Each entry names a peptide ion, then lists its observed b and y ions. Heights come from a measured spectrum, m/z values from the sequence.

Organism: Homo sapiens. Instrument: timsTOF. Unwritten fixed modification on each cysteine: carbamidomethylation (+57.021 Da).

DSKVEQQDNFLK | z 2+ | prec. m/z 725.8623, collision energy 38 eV
• pico 331.161 intens. 94 "b3"
• pico 430.230 intens. 64 "b4"
• pico 521.308 intens. 91 "y4"
• pico 636.335 intens. 100 "y5"
• pico 687.331 intens. 35 "b6"
• pico 764.394 intens. 54 "y6"
• pico 815.389 intens. 53 "b7"
• pico 892.452 intens. 65 "y7"
• pico 930.416 intens. 22 "b8"
• pico 1021.495 intens. 58 "y8"
• pico 1120.563 intens. 55 "y9"
• pico 1191.528 intens. 55 "b10"

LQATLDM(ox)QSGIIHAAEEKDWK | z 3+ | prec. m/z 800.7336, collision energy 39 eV
• pico 313.187 intens. 100 "b3"
• pico 333.192 intens. 60 "y2"
• pico 789.381 intens. 51 "b7"
• pico 834.399 intens. 37 "y6"
• pico 879.928 intens. 53 "y15++"
• pico 905.436 intens. 13 "y7"
• pico 937.441 intens. 41 "y16++"
• pico 976.473 intens. 23 "y8"
• pico 993.983 intens. 57 "y17++"
• pico 1113.532 intens. 71 "y9"
• pico 1144.055 intens. 24 "y20++"
• pico 1226.616 intens. 31 "y10"

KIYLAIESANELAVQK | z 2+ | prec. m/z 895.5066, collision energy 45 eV
• pico 445.277 intens. 48 "y4"
• pico 518.334 intens. 15 "b4"
• pico 702.455 intens. 44 "b6"
• pico 872.484 intens. 21 "y8"
• pico 918.529 intens. 100 "b8"
• pico 959.516 intens. 24 "y9"
• pico 1088.558 intens. 56 "y10"
• pico 1272.679 intens. 18 "y12"

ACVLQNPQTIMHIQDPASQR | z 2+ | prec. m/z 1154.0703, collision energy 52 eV
• pico 558.299 intens. 100 "y5"
• pico 673.326 intens. 97 "y6"
• pico 801.385 intens. 54 "y7"
• pico 911.440 intens. 54 "b8"
• pico 1051.528 intens. 43 "y9"

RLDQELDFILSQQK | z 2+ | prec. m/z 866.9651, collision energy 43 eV
• pico 270.192 intens. 35 "b2"
• pico 275.171 intens. 54 "y2"
• pico 385.219 intens. 61 "b3"
• pico 403.230 intens. 42 "y3"
• pico 490.262 intens. 58 "y4"
• pico 603.346 intens. 100 "y5"
• pico 642.321 intens. 56 "b5"
• pico 716.430 intens. 66 "y6"
• pico 755.405 intens. 65 "b6"
• pico 863.499 intens. 51 "y7"
• pico 870.432 intens. 30 "b7"
• pico 978.525 intens. 13 "y8"
• pico 1017.500 intens. 37 "b8"
• pico 1091.609 intens. 7 "y9"
• pico 1130.584 intens. 92 "b9"
• pico 1243.668 intens. 20 "b10"
• pico 1330.700 intens. 39 "b11"
• pico 1348.711 intens. 28 "y11"

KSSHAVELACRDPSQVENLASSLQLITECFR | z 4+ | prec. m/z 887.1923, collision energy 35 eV
• pico 322.187 intens. 37 "y2"
• pico 482.218 intens. 32 "y3"
• pico 533.771 intens. 38 "y8++"
• pico 611.261 intens. 37 "y4"
• pico 677.345 intens. 41 "y11++"
• pico 712.308 intens. 32 "y5"
• pico 825.392 intens. 100 "y6"
• pico 833.902 intens. 34 "b15++"
• pico 938.476 intens. 31 "y7"
• pico 940.483 intens. 25 "y16++"
• pico 947.957 intens. 7 "b17++"
• pico 1004.512 intens. 68 "y17++"
• pico 1004.979 intens. 63 "b18++"
• pico 1061.521 intens. 80 "b19++"
• pico 1066.535 intens. 91 "y8"
• pico 1097.039 intens. 36 "b20++"
• pico 1140.556 intens. 52 "b21++"
• pico 1232.118 intens. 78 "y21++"

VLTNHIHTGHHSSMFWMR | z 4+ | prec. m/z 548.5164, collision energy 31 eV
• pico 492.239 intens. 44 "y3"
• pico 541.239 intens. 70 "y8++"
• pico 565.309 intens. 26 "b5"
• pico 609.768 intens. 100 "y9++"
• pico 638.279 intens. 59 "y10++"
• pico 639.307 intens. 22 "y4"
• pico 757.332 intens. 54 "y12++"
• pico 770.348 intens. 49 "y5"
• pico 813.874 intens. 22 "y13++"
• pico 850.410 intens. 21 "b15++"
• pico 857.380 intens. 32 "y6"
• pico 882.404 intens. 44 "y14++"
• pico 939.425 intens. 51 "y15++"
• pico 944.412 intens. 31 "y7"
• pico 1081.471 intens. 53 "y8"
• pico 1275.551 intens. 25 "y10"
• pico 1376.599 intens. 21 "y11"

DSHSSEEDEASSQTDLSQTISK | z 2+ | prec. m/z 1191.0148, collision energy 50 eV
• pico 427.157 intens. 16 "b4"
• pico 643.232 intens. 73 "b6"
• pico 663.367 intens. 100 "y6"
• pico 772.274 intens. 54 "b7"
• pico 776.451 intens. 80 "y7"
• pico 887.301 intens. 62 "b8"
• pico 891.478 intens. 39 "y8"
• pico 992.526 intens. 25 "y9"
• pico 1087.381 intens. 36 "b10"
• pico 1207.616 intens. 40 "y11"
• pico 1365.686 intens. 8 "y13"

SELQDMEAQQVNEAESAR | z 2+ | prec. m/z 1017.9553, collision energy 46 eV
• pico 330.166 intens. 100 "b3"
• pico 333.188 intens. 49 "y3"
• pico 458.225 intens. 32 "b4"
• pico 462.231 intens. 21 "y4"
• pico 533.268 intens. 46 "y5"
• pico 573.251 intens. 41 "b5"
• pico 662.310 intens. 24 "y6"
• pico 704.292 intens. 57 "b6"
• pico 776.353 intens. 38 "y7"
• pico 833.335 intens. 36 "b7"
• pico 875.422 intens. 36 "y8"
• pico 904.372 intens. 24 "b8"
• pico 1003.480 intens. 55 "y9"
• pico 1032.430 intens. 43 "b9"
• pico 1131.539 intens. 99 "y10"
• pico 1160.489 intens. 57 "b10"
• pico 1202.576 intens. 7 "y11"
• pico 1259.557 intens. 23 "b11"
• pico 1577.686 intens. 39 "y14"

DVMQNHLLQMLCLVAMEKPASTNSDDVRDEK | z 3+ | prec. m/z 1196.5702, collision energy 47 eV
• pico 474.202 intens. 41 "b4"
• pico 547.283 intens. 100 "y4"
• pico 951.472 intens. 8 "b8"
• pico 1078.030 intens. 49 "b18++"
• pico 1079.530 intens. 98 "b9"
• pico 1189.570 intens. 57 "y21++"
• pico 1210.571 intens. 39 "b10"
• pico 1471.679 intens. 73 "b26++"

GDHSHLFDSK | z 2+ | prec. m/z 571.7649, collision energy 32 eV
• pico 310.115 intens. 74 "b3"
• pico 349.172 intens. 57 "y3"
• pico 397.147 intens. 10 "b4"
• pico 496.240 intens. 49 "y4"
• pico 534.206 intens. 77 "b5"
• pico 609.324 intens. 59 "y5"
• pico 647.290 intens. 25 "b6"
• pico 746.383 intens. 44 "y6"
• pico 794.358 intens. 49 "b7"
• pico 833.415 intens. 35 "y7"
• pico 909.385 intens. 100 "b8"
• pico 970.474 intens. 55 "y8"
• pico 996.417 intens. 68 "b9"

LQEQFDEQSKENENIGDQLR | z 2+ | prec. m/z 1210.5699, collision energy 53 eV
• pico 416.262 intens. 100 "y3"
• pico 531.289 intens. 74 "y4"
• pico 588.310 intens. 60 "y5"
• pico 761.346 intens. 84 "b6"
• pico 1018.448 intens. 65 "b8"
• pico 1058.522 intens. 52 "y9"
• pico 1187.565 intens. 35 "y10"
• pico 1530.751 intens. 60 "y13"

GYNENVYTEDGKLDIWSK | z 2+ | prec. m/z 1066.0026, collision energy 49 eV
• pico 578.221 intens. 60 "b5"
• pico 677.289 intens. 74 "b6"
• pico 946.536 intens. 69 "y8"
• pico 1291.653 intens. 100 "y11"
• pico 1370.586 intens. 30 "b12"
• pico 1454.716 intens. 32 "y12"